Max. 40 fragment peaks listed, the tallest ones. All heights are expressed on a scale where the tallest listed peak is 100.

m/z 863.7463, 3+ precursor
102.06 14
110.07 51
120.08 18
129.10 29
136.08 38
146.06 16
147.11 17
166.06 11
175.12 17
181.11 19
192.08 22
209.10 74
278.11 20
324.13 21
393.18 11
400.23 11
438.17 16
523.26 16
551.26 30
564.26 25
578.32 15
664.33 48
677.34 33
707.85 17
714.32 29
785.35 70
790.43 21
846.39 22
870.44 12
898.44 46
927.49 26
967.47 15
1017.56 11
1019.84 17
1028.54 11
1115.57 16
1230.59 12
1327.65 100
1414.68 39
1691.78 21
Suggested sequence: AHDGGIYAISW[+3.9949]SPDSTHLLSASGDK
Certainty: highly likely
Other candidates: none
Chemical formula: C112H169N31O40 | Mass error: +1.1 ppm | Backbone bonds with an ion: 17 of 24 | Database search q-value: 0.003 | Protein match: WD repeat-containing protein 1 (WDR1, O75083) | Location: 232-256
Annotation:
m/z 110.07: immonium H
m/z 129.10: y1-H2O
m/z 136.08: immonium Y
m/z 147.11: y1
m/z 181.11: a2
m/z 209.10: b2
m/z 278.11: internal SW[+3.9949]
m/z 324.13: b3
m/z 393.18: b8^2
m/z 438.17: b5
m/z 523.26: a6
m/z 551.26: b6
m/z 564.26: y6
m/z 664.33: y13^2
m/z 677.34: y7
m/z 707.85: y14^2
m/z 714.32: b7
m/z 785.35: b8
m/z 790.43: y8
m/z 846.39: y16^2
m/z 870.44: a9
m/z 898.44: b9
m/z 927.49: y9
m/z 967.47: b10-H2O
m/z 1028.54: y10
m/z 1115.57: y11
m/z 1230.59: y12
m/z 1327.65: y13
m/z 1414.68: y14
m/z 1691.78: y16

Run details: The sample originates from Homo sapiens. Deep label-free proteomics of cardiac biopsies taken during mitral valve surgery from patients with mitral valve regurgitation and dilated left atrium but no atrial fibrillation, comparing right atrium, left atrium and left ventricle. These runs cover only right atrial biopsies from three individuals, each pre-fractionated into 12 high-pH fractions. Sample conditions: material: right atrium biopsy; clinical group: mitral valve regurgitation; fraction: 1. The proteins were cleaved with trypsin. The mass spectrometer used was Q Exactive, with HCD as the fragmentation method.